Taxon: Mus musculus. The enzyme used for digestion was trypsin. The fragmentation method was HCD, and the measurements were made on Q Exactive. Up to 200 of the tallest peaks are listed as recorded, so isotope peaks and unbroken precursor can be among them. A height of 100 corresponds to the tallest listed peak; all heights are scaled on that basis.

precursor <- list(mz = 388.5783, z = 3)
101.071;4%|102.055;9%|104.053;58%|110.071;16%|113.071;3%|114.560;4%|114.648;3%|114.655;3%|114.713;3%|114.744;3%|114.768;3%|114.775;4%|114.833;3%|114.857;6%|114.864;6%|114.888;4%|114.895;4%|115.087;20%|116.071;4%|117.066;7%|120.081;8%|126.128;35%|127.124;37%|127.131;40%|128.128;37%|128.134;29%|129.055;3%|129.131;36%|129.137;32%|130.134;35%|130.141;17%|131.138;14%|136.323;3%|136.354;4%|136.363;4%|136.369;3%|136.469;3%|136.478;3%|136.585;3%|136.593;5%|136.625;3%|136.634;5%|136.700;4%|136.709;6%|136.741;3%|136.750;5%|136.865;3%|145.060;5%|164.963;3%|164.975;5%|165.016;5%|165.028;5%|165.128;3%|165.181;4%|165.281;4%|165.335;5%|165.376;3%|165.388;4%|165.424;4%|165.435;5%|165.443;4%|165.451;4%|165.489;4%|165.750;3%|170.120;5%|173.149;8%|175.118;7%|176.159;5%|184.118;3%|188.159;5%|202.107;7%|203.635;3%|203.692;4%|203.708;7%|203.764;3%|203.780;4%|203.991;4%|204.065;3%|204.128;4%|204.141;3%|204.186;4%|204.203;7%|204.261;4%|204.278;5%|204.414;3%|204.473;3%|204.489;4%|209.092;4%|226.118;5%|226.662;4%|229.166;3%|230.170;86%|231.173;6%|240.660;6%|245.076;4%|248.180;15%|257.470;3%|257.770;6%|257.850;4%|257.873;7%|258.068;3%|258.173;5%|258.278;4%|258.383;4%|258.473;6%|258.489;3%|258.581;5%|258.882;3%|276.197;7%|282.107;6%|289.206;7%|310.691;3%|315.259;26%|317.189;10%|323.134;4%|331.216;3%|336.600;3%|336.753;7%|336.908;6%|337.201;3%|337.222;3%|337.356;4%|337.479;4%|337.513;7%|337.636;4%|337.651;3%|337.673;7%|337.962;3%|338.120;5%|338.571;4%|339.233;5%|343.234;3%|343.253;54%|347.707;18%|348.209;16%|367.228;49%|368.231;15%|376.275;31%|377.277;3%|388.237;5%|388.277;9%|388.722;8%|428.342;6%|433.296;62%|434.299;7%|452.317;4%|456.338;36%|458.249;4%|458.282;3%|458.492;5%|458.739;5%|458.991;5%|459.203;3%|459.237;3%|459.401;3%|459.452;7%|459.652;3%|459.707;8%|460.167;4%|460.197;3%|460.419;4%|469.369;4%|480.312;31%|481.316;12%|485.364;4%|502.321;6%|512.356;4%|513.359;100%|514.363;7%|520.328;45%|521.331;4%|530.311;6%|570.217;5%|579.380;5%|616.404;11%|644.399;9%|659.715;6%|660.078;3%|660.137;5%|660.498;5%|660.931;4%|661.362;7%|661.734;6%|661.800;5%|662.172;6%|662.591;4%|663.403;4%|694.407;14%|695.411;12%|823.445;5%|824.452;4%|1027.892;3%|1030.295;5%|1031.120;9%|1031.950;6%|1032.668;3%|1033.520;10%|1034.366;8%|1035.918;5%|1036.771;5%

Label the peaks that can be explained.
376.275 [y1+] | 433.296 [y2+] | 520.328 [y3+] | 343.253 [b1+] | 456.338 [b2+] | 513.359 [b3+] | 644.399 [b4+] | 502.321 [y3-H2O+] | 315.259 [a1+] | 428.342 [a2+] | 485.364 [a3+] | 616.404 [a4+] | 104.053 [M immonium] | 230.170 [cleaved tag] | 126.128 [reporter] | 127.124 [reporter] | 127.131 [reporter] | 128.128 [reporter] | 128.134 [reporter] | 129.131 [reporter] | 129.137 [reporter] | 130.134 [reporter] | 130.141 [reporter] | 131.138 [reporter] | 231.173 [cleaved tag isotope] | 377.277 [y1+ isotope] | 434.299 [y2+ isotope] | 514.363 [b3+ isotope] | 521.331 [y3+ isotope]

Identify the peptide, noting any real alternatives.
1. (tmt)-LLGMSGK(tmt) (98%)